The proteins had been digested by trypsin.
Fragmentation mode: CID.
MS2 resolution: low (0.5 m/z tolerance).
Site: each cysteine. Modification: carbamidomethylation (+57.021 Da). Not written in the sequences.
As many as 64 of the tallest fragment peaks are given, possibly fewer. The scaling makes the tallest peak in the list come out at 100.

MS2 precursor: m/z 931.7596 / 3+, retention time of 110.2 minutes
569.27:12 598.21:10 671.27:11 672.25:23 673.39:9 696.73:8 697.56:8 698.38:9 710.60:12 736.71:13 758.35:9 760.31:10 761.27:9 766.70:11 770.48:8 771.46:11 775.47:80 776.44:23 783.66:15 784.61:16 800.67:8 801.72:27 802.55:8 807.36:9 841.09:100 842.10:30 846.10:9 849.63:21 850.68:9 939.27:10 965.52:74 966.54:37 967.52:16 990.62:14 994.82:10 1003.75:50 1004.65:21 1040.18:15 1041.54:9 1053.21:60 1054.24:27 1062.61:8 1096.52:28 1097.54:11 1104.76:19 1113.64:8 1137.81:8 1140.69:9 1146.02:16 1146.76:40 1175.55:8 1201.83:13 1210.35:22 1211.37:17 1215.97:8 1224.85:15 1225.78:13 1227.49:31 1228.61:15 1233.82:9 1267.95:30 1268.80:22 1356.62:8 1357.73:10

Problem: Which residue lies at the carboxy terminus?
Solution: That is lysine (K).

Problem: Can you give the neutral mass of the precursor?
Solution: 2792.257 Da, where the mass equals 3 times (m/z − 1.00728).

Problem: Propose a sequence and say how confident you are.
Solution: QMDQWVELNRHEMMPAVEASTYK (highly likely)

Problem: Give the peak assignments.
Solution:
ion	m/z
y5	569.27
b5-H2O	671.27
b5-NH3	672.25
b5-NH3 13C	673.39
y6	698.38
b6-H2O	770.48
b13++	849.63
y16++	939.27
y9	965.52
y9 13C	966.54
y17++	1003.75
y18++	1053.21
y10	1096.52
y10 13C	1097.54
y19++	1146.02
y20++	1210.35
y11	1227.49
y11 13C	1228.61
y21++	1267.95
y12	1356.62

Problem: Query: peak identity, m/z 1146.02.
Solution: m/z 1146.02 = y19++; the last 19 residues (WVELNRHEMMPAVEASTYK), charge 2+.

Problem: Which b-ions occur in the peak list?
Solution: b13.

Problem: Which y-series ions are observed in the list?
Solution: y5, y6, y9, y10, y11, y12, y16, y17, y18, y19, y20 and y21.